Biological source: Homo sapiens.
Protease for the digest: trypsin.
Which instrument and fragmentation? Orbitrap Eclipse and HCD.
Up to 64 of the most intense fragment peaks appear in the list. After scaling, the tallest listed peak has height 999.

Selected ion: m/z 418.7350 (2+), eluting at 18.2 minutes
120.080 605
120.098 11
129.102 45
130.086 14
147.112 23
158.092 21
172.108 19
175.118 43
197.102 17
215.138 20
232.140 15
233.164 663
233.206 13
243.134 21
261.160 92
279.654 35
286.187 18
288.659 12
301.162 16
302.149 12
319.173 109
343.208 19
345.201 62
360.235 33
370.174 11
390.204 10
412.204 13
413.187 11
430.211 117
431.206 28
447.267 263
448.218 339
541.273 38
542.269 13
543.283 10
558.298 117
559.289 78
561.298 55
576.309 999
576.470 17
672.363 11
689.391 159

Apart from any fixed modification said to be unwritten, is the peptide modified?
None to report.

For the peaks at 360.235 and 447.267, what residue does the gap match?
A residue mass of 87.032, that of serine (S), matches the observed gap of 87.032.

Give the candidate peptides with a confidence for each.
FIESGRK (prob. 99%)

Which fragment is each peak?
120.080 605 immonium F
120.098 11 ?
129.102 45 y1-18
130.086 14 y1-17
147.112 23 y1
158.092 21 ?
172.108 19 ?
175.118 43 ?
197.102 17 ?
215.138 20 internal-IE-28
232.140 15 ?
233.164 663 a2
233.206 13 ?
243.134 21 internal-IE
261.160 92 b2
279.654 35 y5-18(2+)
286.187 18 y2-17
288.659 12 y5(2+)
301.162 16 internal-SGR
302.149 12 ?
319.173 109 ?
343.208 19 y3-17
345.201 62 y6(2+)
360.235 33 y3
370.174 11 ?
390.204 10 b3
412.204 13 ?
413.187 11 ?
430.211 117 ?
431.206 28 ?
447.267 263 y4
448.218 339 ?
541.273 38 ?
542.269 13 ?
543.283 10 ?
558.298 117 y5-18
559.289 78 y5-17
561.298 55 ?
576.309 999 y5
576.470 17 ?
672.363 11 y6-17
689.391 159 y6

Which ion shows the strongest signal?
The signal at m/z 576.309 corresponds to y5, namely the last 5 residues (ESGRK), charge 1+.